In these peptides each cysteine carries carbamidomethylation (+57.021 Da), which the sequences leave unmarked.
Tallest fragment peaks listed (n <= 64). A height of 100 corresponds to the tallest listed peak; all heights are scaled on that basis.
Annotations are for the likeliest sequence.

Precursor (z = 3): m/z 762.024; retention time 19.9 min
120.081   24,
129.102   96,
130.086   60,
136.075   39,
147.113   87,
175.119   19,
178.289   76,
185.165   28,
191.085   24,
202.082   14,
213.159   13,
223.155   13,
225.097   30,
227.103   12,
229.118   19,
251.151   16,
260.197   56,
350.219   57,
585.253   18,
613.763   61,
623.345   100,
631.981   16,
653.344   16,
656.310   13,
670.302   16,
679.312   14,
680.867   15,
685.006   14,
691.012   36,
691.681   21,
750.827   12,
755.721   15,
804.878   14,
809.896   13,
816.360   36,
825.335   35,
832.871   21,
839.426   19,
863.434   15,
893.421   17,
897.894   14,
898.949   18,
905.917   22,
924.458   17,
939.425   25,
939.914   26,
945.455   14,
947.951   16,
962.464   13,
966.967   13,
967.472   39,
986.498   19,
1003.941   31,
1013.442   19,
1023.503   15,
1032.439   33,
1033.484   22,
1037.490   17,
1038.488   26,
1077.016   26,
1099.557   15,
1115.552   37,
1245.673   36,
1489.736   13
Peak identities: y1-H2O at 129.102, y1-NH3 at 130.086, imm(Y) at 136.075, y1 at 147.113, a2 at 191.085, y2 at 260.197, b11++ at 585.253, b12++ at 613.763, y5 at 653.344, b13++ at 670.302, b15++ at 816.360, b16++ at 897.894, y7 at 945.455, b18-H2O++ at 1003.941, b10 at 1032.439, y18++ at 1033.484, y19++ at 1077.016, y9 at 1115.552
Top candidate: MSGN[Deamidated]GRELGEHGLYEYTELK
Match confidence: 0.90
Modifications: deamidation on N4
Chemical formula: C98H150N26O35S
Bond coverage: 10 of 19
Neutral mass: 2283.050 Da

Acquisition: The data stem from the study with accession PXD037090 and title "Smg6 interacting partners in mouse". Species sampled: Mus musculus. Conditions of this sample: material: chromatoid body from testis; genotype: Smg6 germ-cell conditional knockout (Ngn3-Cre); extract: DDX4 immunoprecipitation (chromatoid body isolation). Protease: trypsin. MS/MS on LTQ Orbitrap Elite, fragmentation by HCD.